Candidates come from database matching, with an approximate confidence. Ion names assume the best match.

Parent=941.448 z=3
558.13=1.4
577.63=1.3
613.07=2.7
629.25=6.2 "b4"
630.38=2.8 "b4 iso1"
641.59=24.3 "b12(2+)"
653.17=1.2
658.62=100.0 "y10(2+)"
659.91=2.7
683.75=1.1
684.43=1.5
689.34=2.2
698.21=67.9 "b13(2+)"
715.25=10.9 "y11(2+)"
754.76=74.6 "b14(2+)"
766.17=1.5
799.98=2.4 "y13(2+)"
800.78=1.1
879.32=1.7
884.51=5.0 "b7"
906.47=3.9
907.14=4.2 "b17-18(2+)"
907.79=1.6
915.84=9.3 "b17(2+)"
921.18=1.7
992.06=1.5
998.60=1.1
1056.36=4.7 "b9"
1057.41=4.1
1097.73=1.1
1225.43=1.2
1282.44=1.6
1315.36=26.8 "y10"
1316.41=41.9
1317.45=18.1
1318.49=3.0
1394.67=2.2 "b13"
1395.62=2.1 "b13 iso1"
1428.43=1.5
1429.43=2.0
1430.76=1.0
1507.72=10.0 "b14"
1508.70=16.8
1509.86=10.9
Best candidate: (tmt)-EAQAPTGGDPAGLLPPEWEEDEER - probable
Chemical formula: C119[13C]4H185N30[15N]O45; Theoretical neutral mass: 2821.3245 Da; Share of listed intensity explained: 73%; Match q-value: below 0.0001; Protein's organism: Mus musculus; Neutral mass: 2821.322 Da; Stretches of unproven order: E1-A4, P5-G7, G8-D9, P10-A11, P15-E17, W18-R24

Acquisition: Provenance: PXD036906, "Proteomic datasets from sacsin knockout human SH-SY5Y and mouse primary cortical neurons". Sample organism: Mus musculus. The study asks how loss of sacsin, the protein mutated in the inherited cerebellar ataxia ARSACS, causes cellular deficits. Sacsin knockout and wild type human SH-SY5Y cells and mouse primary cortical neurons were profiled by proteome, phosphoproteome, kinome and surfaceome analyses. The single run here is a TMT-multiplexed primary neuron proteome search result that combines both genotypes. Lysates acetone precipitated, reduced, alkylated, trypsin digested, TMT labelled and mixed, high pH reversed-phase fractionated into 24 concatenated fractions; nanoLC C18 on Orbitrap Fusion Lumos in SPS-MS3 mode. Digestion: trypsin. Peptide fragmentation: CID. Fragment tolerance: 0.5 m/z.